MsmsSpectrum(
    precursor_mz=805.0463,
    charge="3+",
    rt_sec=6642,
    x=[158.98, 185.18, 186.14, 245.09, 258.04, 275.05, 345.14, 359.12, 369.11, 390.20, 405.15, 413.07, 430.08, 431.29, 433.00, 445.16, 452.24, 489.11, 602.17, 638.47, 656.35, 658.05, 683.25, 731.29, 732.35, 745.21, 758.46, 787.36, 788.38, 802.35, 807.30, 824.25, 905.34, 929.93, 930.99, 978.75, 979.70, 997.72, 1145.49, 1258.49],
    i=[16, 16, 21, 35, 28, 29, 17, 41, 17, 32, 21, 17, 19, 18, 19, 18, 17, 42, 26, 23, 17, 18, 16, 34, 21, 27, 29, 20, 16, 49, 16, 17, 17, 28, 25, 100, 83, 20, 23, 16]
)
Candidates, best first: {"WAFFMASGPC[Carbamidomethyl]LDDIAELVDAGK": "firm"}
Molecular formula: C109H161N25O33S2; Monoisotopic mass: 2412.1130 Da; Precursor error: +1.7 ppm; Matched intensity: 43%; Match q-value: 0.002; Protein match: NAD(P)H oxidoreductase RTN4IP1, mitochondrial (RTN4IP1, Q8WWV3); Organism: Homo sapiens; Neutral mass: 2412.117 Da; Order not fixed by the main ion series: W1-A2, F4-M5, A6-S7, P9-C10, D12-I14, A20-K22
Peak labels:
- y8, 802.35
- y5, 489.11
- y5^2+, 245.09
- y7, 731.29
- y4, 390.20
- y14^2+, 758.46
- y3, 275.05
- b2, 258.04
- y6, 602.17
- y11, 1145.49
- b3, 405.15
- y2-H2O, 186.14
- y7 isotope, 732.35
- y15^2+, 787.36
- b5, 683.25
- y12, 1258.49
- immonium W, 158.98

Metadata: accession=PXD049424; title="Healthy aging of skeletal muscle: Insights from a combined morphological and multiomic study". Organism: Homo sapiens. The sample: material: skeletal muscle biopsy; clinical group: healthy (no neuromuscular disorder); extract: whole tissue protein lysate, tryptic digest. Peptides were produced with trypsin as the protease. Spectra were recorded on Orbitrap Fusion Lumos using HCD fragmentation. Fragment masses are of low resolution, good to about 0.5 m/z.